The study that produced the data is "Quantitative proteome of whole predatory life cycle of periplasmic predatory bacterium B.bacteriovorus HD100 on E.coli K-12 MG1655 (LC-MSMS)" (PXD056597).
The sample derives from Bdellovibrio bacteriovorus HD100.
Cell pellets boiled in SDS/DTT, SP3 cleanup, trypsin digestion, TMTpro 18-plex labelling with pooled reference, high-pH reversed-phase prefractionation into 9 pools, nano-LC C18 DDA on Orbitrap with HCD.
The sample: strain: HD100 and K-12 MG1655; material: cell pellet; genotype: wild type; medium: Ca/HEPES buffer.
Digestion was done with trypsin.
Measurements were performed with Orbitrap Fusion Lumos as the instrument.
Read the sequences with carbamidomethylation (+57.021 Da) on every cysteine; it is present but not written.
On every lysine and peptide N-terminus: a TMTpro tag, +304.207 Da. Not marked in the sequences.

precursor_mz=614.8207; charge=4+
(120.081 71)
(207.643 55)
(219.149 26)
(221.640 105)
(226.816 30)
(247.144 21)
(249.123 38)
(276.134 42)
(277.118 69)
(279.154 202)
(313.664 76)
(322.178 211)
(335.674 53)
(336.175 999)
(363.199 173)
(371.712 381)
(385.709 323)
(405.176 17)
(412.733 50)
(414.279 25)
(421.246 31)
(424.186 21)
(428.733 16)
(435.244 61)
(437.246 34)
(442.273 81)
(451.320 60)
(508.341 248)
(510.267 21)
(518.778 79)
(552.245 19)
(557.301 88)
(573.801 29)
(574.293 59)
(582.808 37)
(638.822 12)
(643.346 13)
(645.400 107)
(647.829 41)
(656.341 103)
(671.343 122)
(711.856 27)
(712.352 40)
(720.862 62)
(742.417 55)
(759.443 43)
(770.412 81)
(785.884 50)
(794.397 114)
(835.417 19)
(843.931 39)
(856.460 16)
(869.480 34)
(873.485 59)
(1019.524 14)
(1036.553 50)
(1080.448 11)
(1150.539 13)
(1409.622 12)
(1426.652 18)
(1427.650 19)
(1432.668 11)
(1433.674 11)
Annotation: 451.320: y1; 508.341: y2; 645.400: y3; 759.443: y4; 873.485: y5; 437.246: y5++; 1036.553: y6; 518.778: y6++; 582.808: y7++; 656.341: y8++; 720.862: y9++; 794.397: y10++; 843.931: y11++; 442.273: b1; 221.640: b1++; 557.301: b2; 279.154: b2++; 671.343: b3; 336.175: b3++; 770.412: b4; 385.709: b4++; 869.480: b5; 435.244: b5++; 742.417: y4-NH3; 371.712: y4-NH3++; 856.460: y5-NH3; 428.733: y5-NH3++; 1019.524: y6-NH3; 510.267: y6-NH3++; 574.293: y7-NH3++; 647.829: y8-NH3++; 711.856: y9-H2O++; 712.352: y9-NH3++; 785.884: y10-NH3++; 835.417: y11-NH3++; 414.279: a1; 643.346: a3; 219.149: int VF-CO; 247.144: int VF; 249.123: int FE-CO; 276.134: int FQ; 277.118: int FE; 405.176: int EFQ; 424.186: int FEF; 552.245: int FEFQ; 120.081: immonium F
Top candidate: HDNVVFEFQYNNHGK, 99%
PTMs: only the fixed ones
Elemental formula: C99[13C]14H164N26[15N]4O31
Theoretical neutral mass: 2455.2530 Da
Precursor mass error: +0.3 ppm
Matched intensity: 84%
Source protein: Uncharacterized protein (Bd2746, Q6MJM7)
Taxon: Bdellovibrio bacteriovorus
Residues whose order the peaks leave open: none